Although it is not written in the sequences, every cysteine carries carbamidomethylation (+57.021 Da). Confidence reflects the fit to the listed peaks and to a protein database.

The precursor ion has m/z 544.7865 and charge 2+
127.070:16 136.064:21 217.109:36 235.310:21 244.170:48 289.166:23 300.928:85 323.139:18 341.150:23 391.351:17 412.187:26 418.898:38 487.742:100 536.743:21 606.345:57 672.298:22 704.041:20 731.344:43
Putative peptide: [-17.0265]-QTQAAPHQPK - 0.90
Mods: cyclisation to pyroglutamate on the N-terminus; Molecular formula: C47H73N15O15; Calculated monoisotopic mass: 1087.5411 Da; Intensity explained: 20%; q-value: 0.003; Precursor neutral mass: 1087.558 Da; Stretches of unproven order: Q1-Q3, P6-K10
What each peak is:
y5 606.345
b4 412.187
b3 341.150
b3-H2O 323.139

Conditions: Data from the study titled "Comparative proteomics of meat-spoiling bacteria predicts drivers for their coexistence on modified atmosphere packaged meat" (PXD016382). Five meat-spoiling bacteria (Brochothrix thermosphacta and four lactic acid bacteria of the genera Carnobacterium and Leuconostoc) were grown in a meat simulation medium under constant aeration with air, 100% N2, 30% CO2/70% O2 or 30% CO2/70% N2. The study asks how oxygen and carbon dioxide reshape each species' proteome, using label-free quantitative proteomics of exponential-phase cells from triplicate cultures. Conditions of this sample: material: bacterial cells; medium: meat simulation medium; time: exponential growth phase. The digest was prepared with trypsin. MS2 spectra: HCD, acquired on Q Exactive HF-X.